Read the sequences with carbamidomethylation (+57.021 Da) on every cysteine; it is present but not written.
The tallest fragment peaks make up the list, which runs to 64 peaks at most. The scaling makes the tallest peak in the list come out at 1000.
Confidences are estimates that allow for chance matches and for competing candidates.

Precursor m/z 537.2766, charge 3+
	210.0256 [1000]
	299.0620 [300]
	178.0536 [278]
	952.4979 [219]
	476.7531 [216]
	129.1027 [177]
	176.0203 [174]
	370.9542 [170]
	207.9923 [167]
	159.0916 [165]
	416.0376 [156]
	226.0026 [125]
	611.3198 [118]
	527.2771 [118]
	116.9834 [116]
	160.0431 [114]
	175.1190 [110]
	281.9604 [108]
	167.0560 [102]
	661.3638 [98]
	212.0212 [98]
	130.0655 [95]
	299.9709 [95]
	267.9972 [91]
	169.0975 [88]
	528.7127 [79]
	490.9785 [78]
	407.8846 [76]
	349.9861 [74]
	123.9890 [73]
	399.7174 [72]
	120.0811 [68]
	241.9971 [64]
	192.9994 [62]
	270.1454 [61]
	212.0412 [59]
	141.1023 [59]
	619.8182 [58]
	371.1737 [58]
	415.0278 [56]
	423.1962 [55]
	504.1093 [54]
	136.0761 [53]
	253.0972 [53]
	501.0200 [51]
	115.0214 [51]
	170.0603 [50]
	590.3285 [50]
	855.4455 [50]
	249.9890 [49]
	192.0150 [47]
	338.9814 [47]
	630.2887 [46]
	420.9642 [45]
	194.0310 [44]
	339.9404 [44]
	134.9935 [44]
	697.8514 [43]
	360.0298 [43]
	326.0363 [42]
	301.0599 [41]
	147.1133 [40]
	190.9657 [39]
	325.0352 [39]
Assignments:
- y1, 175.1190
- y5, 590.3285
- y6, 661.3638
- y7++, 399.7174
- y8, 855.4455
- y9, 952.4979
- y9++, 476.7531
- y10++, 527.2771
- y12++, 611.3198
- y12+++, 407.8846
- b3-H2O, 371.1737
- immonium W, 159.0916
Possible peptides:
#1 WTTPATPGHAQSLSR (0.99)
PTMs: none; Molecular formula: C70H108N22O22; Calculated monoisotopic mass: 1608.8009 Da; Explained intensity: 20%; Cleavages seen: 8 of 14; Source protein: Signal-induced proliferation-associated 1-like protein 3 (Sipa1l3, G3X9J0); Residues: 1092-1106; Organism: Mus musculus; Order not fixed by the main ion series: W1-T3, P4-A5, Q11-S14

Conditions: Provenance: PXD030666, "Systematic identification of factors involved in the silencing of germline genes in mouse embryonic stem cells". Taxonomy: Mus musculus. Proteolytic enzyme: trypsin. What were the spectra measured on? Q Exactive Plus.